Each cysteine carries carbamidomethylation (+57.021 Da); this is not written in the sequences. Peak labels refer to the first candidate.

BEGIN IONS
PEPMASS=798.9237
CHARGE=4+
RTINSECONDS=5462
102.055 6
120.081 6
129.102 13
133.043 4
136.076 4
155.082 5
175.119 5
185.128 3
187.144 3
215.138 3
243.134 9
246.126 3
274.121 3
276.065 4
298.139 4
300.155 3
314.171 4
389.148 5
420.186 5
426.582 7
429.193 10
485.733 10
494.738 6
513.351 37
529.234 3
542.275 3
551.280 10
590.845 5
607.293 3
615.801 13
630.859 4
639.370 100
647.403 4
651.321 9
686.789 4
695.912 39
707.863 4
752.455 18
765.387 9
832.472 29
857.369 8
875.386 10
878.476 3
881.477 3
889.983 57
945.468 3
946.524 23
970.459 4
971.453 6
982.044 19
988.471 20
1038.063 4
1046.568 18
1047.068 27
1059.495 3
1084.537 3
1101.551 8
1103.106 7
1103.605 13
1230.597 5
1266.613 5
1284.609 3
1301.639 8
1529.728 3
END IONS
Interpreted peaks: 175.119 y_1; 513.351 y_4; 590.845 y_10++; 639.370 y_11++; 426.582 y_11+++; 695.912 y_12++; 752.455 y_13++; 832.472 y_14++; 889.983 y_15++; 946.524 y_16++; 982.044 y_17++; 1046.568 y_18++; 1103.106 y_19++; 529.234 b_5; 875.386 b_9; 988.471 b_10; 494.738 b_10++; 1101.551 b_11; 551.280 b_11++; 1230.597 b_12; 615.801 b_12++; 1301.639 b_13; 651.321 b_13++; 707.863 b_14++; 630.859 y_11-NH3++; 881.477 y_15-NH3++; 857.369 b_9-H2O; 429.193 b_9-H2O++; 970.459 b_10-H2O; 485.733 b_10-H2O++; 1084.537 b_11-NH3; 542.275 b_11-H2O++; 607.293 b_12-NH3++; 1284.609 b_13-NH3; 185.128 internal-AL; 187.144 internal-TL-CO; 215.138 internal-TL; 243.134 internal-LE; 246.126 internal-CI-CO; 274.121 internal-CI; 276.065 internal-DC; 300.155 internal-ALD; 314.171 internal-LEA; 389.148 internal-LDC; 102.055 imm E; 133.043 imm C(cam); 1047.068 y_18++ 13C; 1103.605 y_19++ 13C
Suggested sequence: [+43.0058]-KDGNASGTTLLEALDCILPPTRPTDKPLR
Match probability: 0.99
Molecular formula: C136H230N40O46S
Precursor mass error: +1.5 ppm
Share of listed intensity explained: 88%
Bond coverage: 14 of 28
Order not fixed by the main ion series: K1-A5, S6-T9, P20-D25, K26-L28

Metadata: The specimen is from Homo sapiens. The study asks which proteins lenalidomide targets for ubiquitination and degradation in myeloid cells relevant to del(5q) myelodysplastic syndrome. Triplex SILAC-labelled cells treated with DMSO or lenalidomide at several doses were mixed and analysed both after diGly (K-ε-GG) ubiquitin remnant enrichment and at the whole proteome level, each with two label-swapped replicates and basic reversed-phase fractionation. Peptides were produced with trypsin as the protease. The spectra were recorded with HCD fragmentation.